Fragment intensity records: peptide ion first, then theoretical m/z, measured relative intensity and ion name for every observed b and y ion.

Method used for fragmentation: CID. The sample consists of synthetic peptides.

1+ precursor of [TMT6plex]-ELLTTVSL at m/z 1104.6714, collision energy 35
359.213 (9) "b1",
472.297 (19) "b2",
585.381 (38) "b3",
686.429 (36) "b4",
787.476 (62) "b5",
886.545 (100) "b6",
973.577 (73) "b7"

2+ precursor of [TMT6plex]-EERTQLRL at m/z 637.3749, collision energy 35
288.203 (1) "y2",
359.213 (13) "b1",
393.751 (4) "y6^2",
437.235 (1) "b5^2",
458.272 (26) "y7^2",
488.255 (12) "b2",
493.777 (2) "b6^2",
529.346 (4) "y4",
571.828 (100) "b7^2",
630.393 (24) "y5",
644.357 (1) "b3",
786.494 (7) "y6",
873.463 (1) "b5",
915.537 (9) "y7",
986.547 (2) "b6"

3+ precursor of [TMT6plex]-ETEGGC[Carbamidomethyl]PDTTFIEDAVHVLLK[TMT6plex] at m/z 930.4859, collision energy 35
351.260 (1) "y4^2",
359.213 (7) "b1",
376.276 (53) "y1",
419.789 (23) "y5^2",
460.260 (4) "b2",
489.360 (45) "y2",
504.842 (7) "y7^2",
562.355 (7) "y8^2",
589.303 (15) "b3",
602.444 (100) "y3",
626.877 (4) "y9^2",
646.325 (4) "b4",
683.419 (5) "y10^2",
701.512 (63) "y4",
703.346 (29) "b5",
756.953 (5) "y11^2",
807.477 (7) "y12^2",
838.571 (79) "y5",
858.001 (29) "y13^2",
863.377 (65) "b6",
915.514 (14) "y14^2",
937.640 (8) "y6",
960.429 (3) "b7",
964.041 (10) "y15^2",
1008.677 (10) "y7",
1044.973 (89) "b17^2",
1072.567 (7) "y17^2",
1075.456 (25) "b8",
1094.507 (43) "b18^2",
1101.077 (5) "y18^2",
1123.704 (12) "y8",
1151.049 (72) "b19^2",
1165.599 (3) "y19^2",
1176.504 (11) "b9",
1207.591 (43) "b20^2",
1216.122 (5) "y20^2",
1252.746 (13) "y9",
1277.552 (18) "b10",
1365.830 (5) "y10",
1424.620 (14) "b11",
1512.899 (2) "y11",
1537.704 (7) "b12",
1613.946 (2) "y12",
1666.747 (4) "b13",
1781.774 (10) "b14",
1852.811 (5) "b15",
1951.879 (17) "b16"

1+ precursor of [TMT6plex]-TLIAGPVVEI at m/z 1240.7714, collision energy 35
444.302 (24) "b2",
556.334 (5) "y5",
557.386 (54) "b3",
613.356 (2) "y6",
628.423 (67) "b4",
684.393 (3) "y7",
685.445 (48) "b5",
782.497 (4) "b6",
797.477 (2) "y8",
881.566 (58) "b7",
910.561 (2) "y9",
980.634 (97) "b8",
1109.677 (100) "b9"

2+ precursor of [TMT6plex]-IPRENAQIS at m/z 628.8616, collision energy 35
219.134 (1) "y2",
343.254 (26) "b1",
363.229 (3) "b4^2",
420.250 (5) "b5^2",
455.769 (8) "b6^2",
519.798 (100) "b7^2",
532.273 (2) "y5",
576.340 (62) "b8^2",
596.408 (10) "b3",
725.451 (3) "b4",
839.494 (2) "b5",
910.531 (3) "b6",
914.469 (61) "y8",
1038.589 (19) "b7"

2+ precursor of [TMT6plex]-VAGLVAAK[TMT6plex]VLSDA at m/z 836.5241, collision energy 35
329.239 (9) "b1",
400.276 (5) "b2",
457.297 (8) "b3",
570.381 (16) "b4",
584.895 (25) "b8^2",
634.429 (20) "b9^2",
669.450 (17) "b5",
690.971 (48) "b10^2",
734.487 (23) "b11^2",
740.487 (11) "b6",
792.000 (100) "b12^2",
811.524 (8) "b7",
861.524 (7) "y6",
932.561 (8) "y7",
1003.599 (14) "y8",
1102.667 (8) "y9",
1168.782 (2) "b8",
1215.751 (2) "y10",
1272.772 (7) "y11",
1343.810 (8) "y12"

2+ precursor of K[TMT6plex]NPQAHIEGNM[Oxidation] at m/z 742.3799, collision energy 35
453.261 (29) "b6^2",
466.160 (8) "y4",
472.308 (42) "b2",
509.803 (50) "b7^2",
574.325 (100) "b8^2",
579.244 (8) "y5",
602.835 (29) "b9^2",
659.857 (92) "b10^2",
697.419 (21) "b4",
716.303 (29) "y6",
768.457 (42) "b5",
787.340 (8) "y7",
905.515 (33) "b6",
1012.452 (29) "y9",
1018.600 (42) "b7"

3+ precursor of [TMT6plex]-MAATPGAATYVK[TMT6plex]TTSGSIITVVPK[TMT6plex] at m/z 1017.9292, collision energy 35
361.211 (11) "b1",
376.276 (25) "y1",
386.760 (1) "y5^2",
432.248 (11) "b2",
443.302 (2) "y6^2",
473.328 (87) "y2",
503.285 (20) "b3",
543.360 (3) "y8^2",
572.397 (20) "y3",
604.333 (36) "b4",
615.387 (3) "y10^2",
665.911 (2) "y11^2",
671.465 (6) "y4",
701.385 (3) "b5",
716.435 (5) "y12^2",
758.407 (9) "b6",
772.513 (22) "y5",
810.963 (26) "b12^2",
829.444 (12) "b7",
861.487 (16) "b13^2",
885.597 (21) "y6",
895.064 (10) "y13^2",
900.481 (14) "b8",
912.010 (21) "b14^2",
944.598 (13) "y14^2",
955.526 (25) "b15^2",
984.037 (14) "b16^2",
998.681 (7) "y7",
1001.529 (11) "b9",
1026.130 (3) "y15^2",
1027.553 (27) "b17^2",
1076.653 (6) "y16^2",
1084.095 (51) "b18^2",
1085.713 (13) "y8",
1112.172 (4) "y17^2",
1140.637 (50) "b19^2",
1142.735 (8) "y9",
1147.690 (8) "y18^2",
1164.592 (7) "b10",
1176.201 (6) "y19^2",
1191.161 (21) "b20^2",
1224.728 (58) "y20^2",
1229.767 (10) "y10",
1240.695 (33) "b21^2",
1263.661 (10) "b11",
1275.251 (14) "y21^2",
1290.230 (100) "b22^2",
1310.770 (12) "y22^2",
1330.814 (8) "y11",
1338.756 (5) "b23^2",
1346.288 (14) "y23^2",
1431.862 (5) "y12",
1620.918 (4) "b12",
1789.120 (2) "y13",
1823.014 (1) "b14"

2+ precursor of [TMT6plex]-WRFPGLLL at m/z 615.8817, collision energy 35
245.186 (5) "y2",
408.740 (1) "b4^2",
415.292 (4) "y4",
416.250 (3) "b1",
437.250 (8) "b5^2",
493.792 (41) "b6^2",
512.344 (8) "y5",
550.334 (100) "b7^2",
572.351 (10) "b2",
659.413 (4) "y6",
719.419 (5) "b3",
815.514 (5) "y7",
816.472 (2) "b4",
873.493 (4) "b5",
986.577 (21) "b6",
1099.661 (3) "b7"

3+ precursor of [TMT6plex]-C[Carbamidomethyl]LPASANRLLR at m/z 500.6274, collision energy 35
175.119 (20) "y1",
288.203 (2) "y2",
336.219 (1) "y5^2",
371.738 (3) "y6^2",
390.201 (20) "b1",
401.287 (7) "y3",
415.254 (2) "y7^2",
503.285 (10) "b2",
550.298 (9) "b8^2",
555.841 (10) "y10^2",
557.388 (1) "y4",
600.338 (3) "b3",
606.840 (16) "b9^2",
663.382 (100) "b10^2",
671.375 (40) "b4",
758.407 (3) "b5",
829.444 (2) "b6"